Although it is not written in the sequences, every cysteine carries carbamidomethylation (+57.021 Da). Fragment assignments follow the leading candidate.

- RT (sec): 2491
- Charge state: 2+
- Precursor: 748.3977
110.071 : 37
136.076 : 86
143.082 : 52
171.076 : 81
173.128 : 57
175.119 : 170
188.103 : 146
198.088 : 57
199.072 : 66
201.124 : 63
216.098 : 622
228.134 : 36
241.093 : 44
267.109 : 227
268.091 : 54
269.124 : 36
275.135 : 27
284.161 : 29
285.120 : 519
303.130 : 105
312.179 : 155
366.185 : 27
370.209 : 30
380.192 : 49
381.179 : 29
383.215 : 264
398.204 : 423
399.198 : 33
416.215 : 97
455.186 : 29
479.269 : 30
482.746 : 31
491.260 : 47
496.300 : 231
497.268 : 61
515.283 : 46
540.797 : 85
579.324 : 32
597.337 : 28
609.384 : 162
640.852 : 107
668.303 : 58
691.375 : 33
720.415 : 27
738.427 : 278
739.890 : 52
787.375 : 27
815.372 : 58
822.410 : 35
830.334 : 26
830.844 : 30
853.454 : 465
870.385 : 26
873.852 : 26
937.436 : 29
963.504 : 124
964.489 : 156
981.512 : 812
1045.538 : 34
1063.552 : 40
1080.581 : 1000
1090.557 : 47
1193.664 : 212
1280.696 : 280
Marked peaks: y1 175.12, y2 312.18, y3 383.22, y4 496.30, y5 609.38, y6 738.43, y7 853.45, y8 981.51, y8^2 491.26, y9 1080.58, y9^2 540.80, y10 1193.66, y10^2 597.34, y11 1280.70, y11^2 640.85, y12^2 691.38, b2 216.10, b3 303.13, b4 416.22, b5 515.28, y3-17 366.19, y4-17 479.27, y6-18 720.42, y8-18 963.50, y8-17 964.49, y8-17^2 482.75, y9-17 1063.55, b2-18 198.09, b2-17 199.07, b3-18 285.12, b4-18 398.20, b5-18 497.27, b8-17 870.39, a2 188.10, a3 275.14, prec-17^2 739.89, internal-SI-28 173.13, internal-SI 201.12, internal-VQ 228.13, Imm-H 110.07
Likeliest peptide: NTSIVQDEILAHR (99%)
Modifications: none
Formula: C63H106N20O22
Cleavages seen: 12 of 12
Protein: DNA-directed RNA polymerases I and III subunit RPAC1 (POLR1C, O15160)
Residues: 97-109
Protein's organism: Homo sapiens
Precursor neutral mass: 1494.781 Da
Order not shown by the fragments: none

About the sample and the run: The sample is from Homo sapiens. MS/MS fragmentation: HCD.